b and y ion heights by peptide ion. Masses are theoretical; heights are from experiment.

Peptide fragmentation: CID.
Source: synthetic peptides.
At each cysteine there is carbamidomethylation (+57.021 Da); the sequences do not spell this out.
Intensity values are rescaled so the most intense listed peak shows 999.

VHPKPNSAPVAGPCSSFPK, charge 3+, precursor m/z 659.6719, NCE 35
237.135 200 b2
244.166 20 y2
411.694 80 y7^2+
416.227 90 b8^2+
440.205 60 y8^2+
464.754 40 b9^2+
475.724 50 y9^2+
478.266 40 y4
514.288 150 b10^2+
549.806 200 b11^2+
559.335 10 b5
565.298 20 y5
573.784 300 y11^2+
578.317 210 b12^2+
609.303 20 y12^2+
626.844 30 b13^2+
652.819 20 y13^2+
725.329 10 y6
750.375 10 b15^2+
758.367 30 y15^2+
760.410 20 b7
793.891 20 b16^2+
822.381 140 y7
831.447 220 b8
867.425 90 b17^2+
870.941 999 y17^2+
879.403 280 y8
950.440 160 y9
1027.568 20 b10
1049.508 20 y10
1098.605 20 b11
1146.561 110 y11
1155.627 20 b12

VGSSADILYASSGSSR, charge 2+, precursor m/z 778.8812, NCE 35
262.151 20 y2
349.183 50 y3
402.198 30 b5
406.204 150 y4
407.688 30 y8^2+
464.230 10 y9^2+
493.237 260 y5
517.225 70 b6
580.269 529 y6
613.804 50 y12^2+
630.309 160 b7
651.306 649 y7
657.320 10 y13^2+
700.836 30 y14^2+
729.347 20 y15^2+
743.393 270 b8
814.369 999 y8
906.457 180 b9
927.453 789 y9
977.494 170 b10
1040.537 180 y10
1064.526 60 b11
1151.558 30 b12
1155.564 190 y11
1208.579 20 b13
1226.601 60 y12
1295.611 20 b14
1313.633 20 y13

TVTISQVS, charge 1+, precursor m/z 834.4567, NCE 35
302.171 10 b3
333.177 10 y3
415.255 30 b4
420.209 60 y4
502.287 30 b5
533.293 40 y5
630.346 210 b6
634.341 130 y6
729.414 999 b7

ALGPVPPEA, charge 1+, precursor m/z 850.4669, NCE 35
316.150 60 y3
413.203 999 y4
438.271 20 b5
535.324 30 b6
609.324 50 y6
666.346 200 y7
761.419 170 b8